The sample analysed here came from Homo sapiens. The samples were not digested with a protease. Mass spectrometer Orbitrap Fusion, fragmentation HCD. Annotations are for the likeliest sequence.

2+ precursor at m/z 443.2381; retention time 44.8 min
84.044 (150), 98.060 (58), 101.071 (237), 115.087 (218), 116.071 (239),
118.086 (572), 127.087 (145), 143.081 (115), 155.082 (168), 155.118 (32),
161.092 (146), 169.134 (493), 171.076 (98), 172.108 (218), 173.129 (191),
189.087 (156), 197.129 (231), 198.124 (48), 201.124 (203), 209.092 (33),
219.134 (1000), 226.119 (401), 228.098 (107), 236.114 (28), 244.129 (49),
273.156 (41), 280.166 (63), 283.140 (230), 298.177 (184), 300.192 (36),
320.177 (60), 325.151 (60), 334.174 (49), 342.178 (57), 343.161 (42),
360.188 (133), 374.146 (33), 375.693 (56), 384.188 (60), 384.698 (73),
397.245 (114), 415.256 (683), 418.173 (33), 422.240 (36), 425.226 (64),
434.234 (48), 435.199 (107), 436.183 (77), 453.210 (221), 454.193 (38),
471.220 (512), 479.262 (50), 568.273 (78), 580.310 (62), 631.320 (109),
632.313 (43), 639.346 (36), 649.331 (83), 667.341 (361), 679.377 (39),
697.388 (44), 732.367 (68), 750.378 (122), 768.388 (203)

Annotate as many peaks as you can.
m/z 118.086: y1
m/z 219.134: y2
m/z 415.256: y4
m/z 697.388: y7
m/z 189.087: b2
m/z 343.161: b4
m/z 471.220: b5
m/z 568.273: b6
m/z 667.341: b7
m/z 768.388: b8
m/z 201.124: y2-H2O
m/z 300.192: y3-H2O
m/z 397.245: y4-H2O
m/z 679.377: y7-H2O
m/z 171.076: b2-H2O
m/z 228.098: b3-H2O
m/z 325.151: b4-H2O
m/z 453.210: b5-H2O
m/z 454.193: b5-NH3
m/z 649.331: b7-H2O
m/z 750.378: b8-H2O
m/z 161.092: a2
m/z 639.346: a7
m/z 434.234: p-H2O++
m/z 127.087: int GP-CO
m/z 155.082: int GP
m/z 169.134: int PV-CO
m/z 197.129: int PV
m/z 198.124: int PQ-CO
m/z 226.119: int PQ
m/z 280.166: int PVT-H2O
m/z 283.140: int GPQ
m/z 298.177: int PVT
m/z 384.188: int TGPQ
m/z 422.240: int PQPV
m/z 84.044: imm(Q-NH3)
m/z 101.071: imm(Q)

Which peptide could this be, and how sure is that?
- STGPQPVTV (confident, 99%)

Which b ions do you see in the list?
b2, b4, b5, b6, b7 and b8.